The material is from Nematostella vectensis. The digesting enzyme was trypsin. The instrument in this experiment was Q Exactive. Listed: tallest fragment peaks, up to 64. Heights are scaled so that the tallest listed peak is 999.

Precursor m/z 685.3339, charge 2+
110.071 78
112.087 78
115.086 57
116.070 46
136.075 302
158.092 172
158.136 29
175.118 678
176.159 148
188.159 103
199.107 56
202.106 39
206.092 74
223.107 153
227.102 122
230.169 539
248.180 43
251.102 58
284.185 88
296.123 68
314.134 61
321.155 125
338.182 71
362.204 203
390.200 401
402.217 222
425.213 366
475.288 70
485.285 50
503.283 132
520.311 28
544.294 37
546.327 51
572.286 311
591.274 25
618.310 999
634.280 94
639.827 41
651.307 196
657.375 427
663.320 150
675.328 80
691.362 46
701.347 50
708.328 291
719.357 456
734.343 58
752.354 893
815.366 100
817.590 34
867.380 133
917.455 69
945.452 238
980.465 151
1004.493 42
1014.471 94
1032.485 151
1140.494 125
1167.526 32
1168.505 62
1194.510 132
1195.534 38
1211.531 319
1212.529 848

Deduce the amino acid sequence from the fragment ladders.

The precursor at m/z 685.3339, charge 2+, has a neutral mass of 1368.653 Da.

For the y series, read from the C-terminus and start from water plus a proton (19.018):
y1 175.118: +156.100 = R
y2 338.182: +163.064 = Y
y3 425.213: +87.031 = S
y5 651.307: +226.094 = a gap consistent with E + P
y6 752.354: +101.047 = T
y7 867.380: +115.026 = D
y8 980.465: +113.085 = L/I
MH+ minus the last y ion: 389.20 = C(+57.02) with the terminal +229.16

b series, read from the N-terminus, starting from a proton (1.007):
b1 390.200: +389.193 = C(+57.02) with the terminal +229.16
b2 503.283: +113.083 = L/I
b3 618.310: +115.027 = D
b4 719.357: +101.047 = T
b6 945.452: +226.095 = a gap consistent with E + P
b7 1032.485: +87.033 = S
The whole peptide (MH+ - H2O) lies 319.16 above the last b ion, matching a gap consistent with R + Y

Result: (tmt)-C(cam)LDT<226.095>SYR, incomplete where a mass is shown. Any L could be I.

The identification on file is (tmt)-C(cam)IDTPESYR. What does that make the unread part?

226.095 = PE (calculated 226.095)
Whole peptide: calculated 1368.655 Da, measured 1368.653.

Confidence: almost certain, 99%
Assignments: 618.31: b3, 752.35: y6, 175.12: y1, 230.17: tag ion, 719.36: b4, 390.20: b1, 425.21: y3, 136.08: imm Y, 945.45: b6, 362.20: a1, 651.31: y5, 158.09: y1-17, 223.11: int(SY-28), 980.47: y8, 1032.49: b7, 867.38: y7, 503.28: b2, 321.16: y2-17, 227.10: int(PE), 1014.47: b7-18, 634.28: y5-17, 112.09: imm R-17, 338.18: y2, 475.29: a2, 917.46: a6, 296.12: int(DTP-18), 314.13: int(DTP), 251.10: int(SY), 734.34: y6-18, 199.11: int(TP), 701.35: b4-18, 691.36: a4, 1004.49: a7